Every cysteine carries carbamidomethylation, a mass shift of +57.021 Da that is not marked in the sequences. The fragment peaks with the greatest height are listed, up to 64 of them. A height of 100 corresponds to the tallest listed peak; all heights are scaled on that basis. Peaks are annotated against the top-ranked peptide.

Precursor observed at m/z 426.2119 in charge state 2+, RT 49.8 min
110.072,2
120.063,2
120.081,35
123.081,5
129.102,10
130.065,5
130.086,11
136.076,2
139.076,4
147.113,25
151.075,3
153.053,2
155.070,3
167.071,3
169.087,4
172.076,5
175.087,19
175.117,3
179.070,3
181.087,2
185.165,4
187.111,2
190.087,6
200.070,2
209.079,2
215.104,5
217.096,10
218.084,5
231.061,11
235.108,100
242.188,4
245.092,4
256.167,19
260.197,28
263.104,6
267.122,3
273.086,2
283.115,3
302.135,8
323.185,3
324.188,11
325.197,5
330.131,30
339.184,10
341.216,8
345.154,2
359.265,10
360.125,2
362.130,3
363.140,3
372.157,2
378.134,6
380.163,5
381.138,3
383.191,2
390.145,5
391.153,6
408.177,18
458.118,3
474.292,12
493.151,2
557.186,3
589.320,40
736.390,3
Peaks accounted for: 147.113: y1 | 260.197: y2 | 359.265: y3 | 474.292: y4 | 589.320: y5 | 736.390: y6 | 263.104: b2 | 378.134: b3 | 493.151: b4 | 129.102: y1-H2O | 130.086: y1-NH3 | 242.188: y2-H2O | 245.092: b2-H2O | 360.125: b3-H2O | 235.108: a2 | 215.104: int(DV) | 231.061: int(DD) | 330.131: int(DDV) | 120.081: Imm-F
Likeliest peptide: DFDDVLK
Reliability: almost certain, 99%
Runners-up: n/a
Modifications: none; Calculated mass: 850.4072 Da; Bonds covered: 6 of 6; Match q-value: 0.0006

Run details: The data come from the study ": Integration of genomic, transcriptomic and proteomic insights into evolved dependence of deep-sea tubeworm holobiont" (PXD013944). Sample details: organism: Paraescarpia echinospica with endosymbiont; material: trophosome; setting: deep-sea cold seep. The proteins were cleaved with trypsin. The data come from LTQ Orbitrap.